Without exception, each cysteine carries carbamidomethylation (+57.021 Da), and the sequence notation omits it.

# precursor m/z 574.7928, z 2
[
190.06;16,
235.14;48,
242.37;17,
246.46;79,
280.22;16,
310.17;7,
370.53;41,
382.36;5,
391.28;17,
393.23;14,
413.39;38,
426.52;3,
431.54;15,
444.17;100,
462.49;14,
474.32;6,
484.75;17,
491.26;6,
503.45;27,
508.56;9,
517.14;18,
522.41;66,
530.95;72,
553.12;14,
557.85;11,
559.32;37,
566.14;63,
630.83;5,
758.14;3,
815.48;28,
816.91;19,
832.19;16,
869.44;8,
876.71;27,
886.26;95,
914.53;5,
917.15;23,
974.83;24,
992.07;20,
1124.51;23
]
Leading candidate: YVAGGAAQNAAR - firm
Calculated monoisotopic mass: 1147.5734 Da
Precursor mass error: -2.1 ppm
Intensity explained: 50%
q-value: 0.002
From protein: Adenosine kinase (M408DRAFT_27283, A0A0C2X489)
Species: Serendipita vermifera
Observed mass: 1147.571 Da
Labelled peaks:
[
190.06;16 ?,
235.14;48 a2,
242.37;17 ?,
246.46;79 y2,
280.22;16 ?,
310.17;7 ?,
370.53;41 ?,
382.36;5 ?,
391.28;17 b4,
393.23;14 ?,
413.39;38 y4-H2O,
426.52;3 ?,
431.54;15 y4,
444.17;100 y10 2+,
462.49;14 ?,
474.32;6 ?,
484.75;17 ?,
491.26;6 a6,
503.45;27 ?,
508.56;9 ?,
517.14;18 ?,
522.41;66 ?,
530.95;72 ?,
553.12;14 ?,
557.85;11 ?,
559.32;37 y5,
566.14;63 parent-H2O 2+,
630.83;5 ?,
758.14;3 ?,
815.48;28 y9,
816.91;19 ?,
832.19;16 ?,
869.44;8 y10-NH3,
876.71;27 ?,
886.26;95 y10,
914.53;5 ?,
917.15;23 ?,
974.83;24 ?,
992.07;20 ?,
1124.51;23 ?
]

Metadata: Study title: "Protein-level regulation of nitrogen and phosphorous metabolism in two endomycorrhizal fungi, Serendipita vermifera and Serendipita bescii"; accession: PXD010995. Organism: Serendipita vermifera MAFF 305830. Experimental condition: method: 2D LC-MS/MS, LTQ Orbitrap. The digestion used trypsin. Fragment tolerance: 0.5 m/z.